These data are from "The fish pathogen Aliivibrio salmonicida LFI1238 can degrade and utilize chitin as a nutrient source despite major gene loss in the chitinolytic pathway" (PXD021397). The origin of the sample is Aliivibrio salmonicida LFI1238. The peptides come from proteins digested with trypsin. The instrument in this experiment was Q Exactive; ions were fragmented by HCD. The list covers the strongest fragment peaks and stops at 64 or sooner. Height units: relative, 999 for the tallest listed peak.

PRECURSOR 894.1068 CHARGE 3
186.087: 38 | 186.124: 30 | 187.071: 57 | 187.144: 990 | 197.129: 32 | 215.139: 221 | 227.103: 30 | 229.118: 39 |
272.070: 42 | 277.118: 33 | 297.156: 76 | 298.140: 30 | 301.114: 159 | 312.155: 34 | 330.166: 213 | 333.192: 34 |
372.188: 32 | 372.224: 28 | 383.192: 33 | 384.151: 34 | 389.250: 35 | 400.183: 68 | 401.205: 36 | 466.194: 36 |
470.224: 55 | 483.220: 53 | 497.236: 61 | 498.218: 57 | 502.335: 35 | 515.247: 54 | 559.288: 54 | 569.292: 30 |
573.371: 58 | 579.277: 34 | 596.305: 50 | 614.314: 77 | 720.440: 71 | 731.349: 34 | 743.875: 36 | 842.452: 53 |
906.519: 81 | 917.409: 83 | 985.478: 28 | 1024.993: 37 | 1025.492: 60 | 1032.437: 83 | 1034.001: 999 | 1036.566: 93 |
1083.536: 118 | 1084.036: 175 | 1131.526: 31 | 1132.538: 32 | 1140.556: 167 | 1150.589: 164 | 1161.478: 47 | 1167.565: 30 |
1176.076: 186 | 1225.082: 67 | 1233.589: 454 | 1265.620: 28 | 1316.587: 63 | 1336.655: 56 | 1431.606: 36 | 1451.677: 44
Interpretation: TIDANVPAQYRDADDEWFALTLR
Est. probability: 99%
Not ruled out: none in contention
Chemical formula: C119H178N32O39 | Theoretical neutral mass: 2679.2929 Da | Error: +2.1 ppm | Bonds covered: 15 of 22 | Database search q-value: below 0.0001 | Protein match: Iron(III) ABC transporter, periplasmic iron-compound-binding protein (fbpA, B6EL20) | Precursor neutral mass: 2679.299 Da
Interpreted peaks:
| m/z | ion |
|---|---|
| 186.087 | internal AN |
| 186.124 | y3-H2O++ |
| 187.071 | internal DA |
| 187.144 | a2 |
| 197.129 | b2-H2O |
| 215.139 | b2 |
| 229.118 | internal ID |
| 297.156 | internal PAQ |
| 301.114 | internal DAN |
| 312.155 | b3-H2O |
| 330.166 | b3 |
| 372.224 | y3-NH3 |
| 383.192 | b4-H2O |
| 389.250 | y3 |
| 400.183 | internal DANV |
| 401.205 | b4 |
| 497.236 | b5-H2O |
| 498.218 | b5-NH3 |
| 502.335 | y4 |
| 515.247 | b5 |
| 573.371 | y5 |
| 596.305 | b6-H2O |
| 614.314 | b6 |
| 720.440 | y6 |
| 731.349 | internal PAQYRD |
| 906.519 | y7 |
| 985.478 | y16++ |
| 1024.993 | y17-H2O++ |
| 1025.492 | y17-NH3++ |
| 1034.001 | y17++ |
| 1083.536 | y18++ |
| 1084.036 | y18++ isotope |
| 1140.556 | y19++ |
| 1150.589 | y9 |
| 1167.565 | y20-NH3++ |
| 1176.076 | y20++ |
| 1225.082 | y21-NH3++ |
| 1233.589 | y21++ |
| 1265.620 | y10 |
| 1336.655 | y11 |
| 1451.677 | y12 |